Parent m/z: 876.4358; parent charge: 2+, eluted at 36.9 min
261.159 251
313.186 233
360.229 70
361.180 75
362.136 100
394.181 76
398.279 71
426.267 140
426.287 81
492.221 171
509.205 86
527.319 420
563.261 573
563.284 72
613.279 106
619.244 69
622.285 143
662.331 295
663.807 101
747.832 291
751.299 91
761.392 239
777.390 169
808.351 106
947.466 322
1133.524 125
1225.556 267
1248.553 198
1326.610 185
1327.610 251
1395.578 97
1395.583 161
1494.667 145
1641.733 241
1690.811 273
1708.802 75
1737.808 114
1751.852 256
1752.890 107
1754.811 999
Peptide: AQLITPYTLEANDM[Oxidation]R
Confidence: good
Modifications: oxidation on M14 | Chemical formula: C75H122N20O26S | Precursor mass error: +0.6 ppm | Explained intensity: 27% | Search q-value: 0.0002 | Observed mass: 1750.857 Da | Order not fixed by the main ion series: A1-L3, P6-L9, E10-R15
Peak labels: b3 at 313.186, a4 at 398.279, b4 at 426.267, b5 at 527.319, y10++ at 613.279, y11++ at 663.807, y6 at 751.299, y10 at 1225.556, y11 at 1326.610, y11 isotope at 1327.610, parent at 1751.852

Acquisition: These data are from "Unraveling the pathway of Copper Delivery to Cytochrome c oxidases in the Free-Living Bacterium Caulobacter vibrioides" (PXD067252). Sample organism: Caulobacter vibrioides NA1000. Sample conditions: strain: NA1000; material: whole cells. Peptides were generated by digestion with trypsin. Instrument = timsTOF Pro.